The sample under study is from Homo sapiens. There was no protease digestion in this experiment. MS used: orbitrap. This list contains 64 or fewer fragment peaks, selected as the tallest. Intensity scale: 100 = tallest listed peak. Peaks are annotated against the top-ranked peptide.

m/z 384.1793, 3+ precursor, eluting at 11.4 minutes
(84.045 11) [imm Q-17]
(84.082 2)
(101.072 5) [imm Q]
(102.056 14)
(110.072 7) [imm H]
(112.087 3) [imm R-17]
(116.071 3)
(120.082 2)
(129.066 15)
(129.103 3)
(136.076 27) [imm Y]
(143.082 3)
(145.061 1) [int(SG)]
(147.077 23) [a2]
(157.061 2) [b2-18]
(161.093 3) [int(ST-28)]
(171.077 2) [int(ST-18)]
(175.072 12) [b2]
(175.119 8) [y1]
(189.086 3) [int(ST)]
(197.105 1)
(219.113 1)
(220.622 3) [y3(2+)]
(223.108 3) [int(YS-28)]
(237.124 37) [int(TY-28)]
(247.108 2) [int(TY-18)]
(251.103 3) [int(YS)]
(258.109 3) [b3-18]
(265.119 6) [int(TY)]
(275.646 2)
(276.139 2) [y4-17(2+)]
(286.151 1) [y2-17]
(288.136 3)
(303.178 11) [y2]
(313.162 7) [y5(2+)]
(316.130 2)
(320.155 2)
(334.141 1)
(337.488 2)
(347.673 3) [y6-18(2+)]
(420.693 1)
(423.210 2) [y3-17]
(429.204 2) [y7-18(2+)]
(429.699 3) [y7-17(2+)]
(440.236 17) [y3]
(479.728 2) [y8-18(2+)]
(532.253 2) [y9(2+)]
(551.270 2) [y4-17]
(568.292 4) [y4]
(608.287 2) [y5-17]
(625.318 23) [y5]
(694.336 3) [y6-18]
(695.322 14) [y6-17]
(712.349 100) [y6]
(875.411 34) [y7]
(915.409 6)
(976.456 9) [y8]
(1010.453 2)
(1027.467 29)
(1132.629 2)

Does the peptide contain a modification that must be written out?
Negative.

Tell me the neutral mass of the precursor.
It comes to 1149.516 Da, via (m/z − 1.00728) × 3.

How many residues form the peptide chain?
10 residues.

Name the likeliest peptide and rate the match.
SSTYSGQHQR, very high

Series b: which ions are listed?
b2.

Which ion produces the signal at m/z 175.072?
m/z 175.072 is b2: the first 2 residues (SS), charge 1+.

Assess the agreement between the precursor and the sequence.
Theory gives m/z 384.1794; the error is then -0.2 ppm.

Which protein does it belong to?
Integrator complex subunit 5 (INTS5, Q6P9B9), residues 156 to 165.